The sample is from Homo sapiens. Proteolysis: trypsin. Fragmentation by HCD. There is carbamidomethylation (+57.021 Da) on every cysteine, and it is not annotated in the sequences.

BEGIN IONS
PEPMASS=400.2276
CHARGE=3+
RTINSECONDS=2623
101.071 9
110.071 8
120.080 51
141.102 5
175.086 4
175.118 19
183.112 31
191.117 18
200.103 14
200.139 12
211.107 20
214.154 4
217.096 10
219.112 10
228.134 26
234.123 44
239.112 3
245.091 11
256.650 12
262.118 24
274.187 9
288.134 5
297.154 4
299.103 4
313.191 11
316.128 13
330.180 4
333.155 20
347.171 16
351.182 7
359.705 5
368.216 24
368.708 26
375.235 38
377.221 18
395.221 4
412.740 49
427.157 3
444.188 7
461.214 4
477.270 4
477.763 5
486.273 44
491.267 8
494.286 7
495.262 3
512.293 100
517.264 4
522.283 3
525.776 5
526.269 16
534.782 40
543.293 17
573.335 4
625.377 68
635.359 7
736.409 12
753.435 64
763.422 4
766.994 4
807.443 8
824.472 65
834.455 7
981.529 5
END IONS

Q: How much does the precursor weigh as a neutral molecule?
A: Evaluating 3 × (m/z − 1.00728) gives 1197.661 Da.

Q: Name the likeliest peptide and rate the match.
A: LNFAQIHTVR (0.99)

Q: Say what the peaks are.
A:
| m/z | ion |
|---|---|
| 175.118 | y1 |
| 274.187 | y2 |
| 375.235 | y3 |
| 512.293 | y4 |
| 256.650 | y4^2 |
| 625.377 | y5 |
| 313.191 | y5^2 |
| 753.435 | y6 |
| 377.221 | y6^2 |
| 824.472 | y7 |
| 412.740 | y7^2 |
| 486.273 | y8^2 |
| 543.293 | y9^2 |
| 228.134 | b2 |
| 494.286 | y4-H2O |
| 495.262 | y4-NH3 |
| 736.409 | y6-NH3 |
| 368.216 | y6-H2O^2 |
| 368.708 | y6-NH3^2 |
| 807.443 | y7-NH3 |
| 477.270 | y8-H2O^2 |
| 477.763 | y8-NH3^2 |
| 534.782 | y9-NH3^2 |
| 211.107 | b2-NH3 |
| 200.139 | a2 |
| 191.117 | internal FA-CO |
| 200.103 | internal AQ |
| 219.112 | internal FA |
| 234.123 | internal NF-CO |
| 239.112 | internal HT |
| 262.118 | internal NF |
| 333.155 | internal NFA |
| 347.171 | internal FAQ |
| 461.214 | internal NFAQ |
| 101.071 | immonium Q |
| 110.071 | immonium H |
| 120.080 | immonium F |

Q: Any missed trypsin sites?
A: There are none.

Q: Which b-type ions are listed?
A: b2.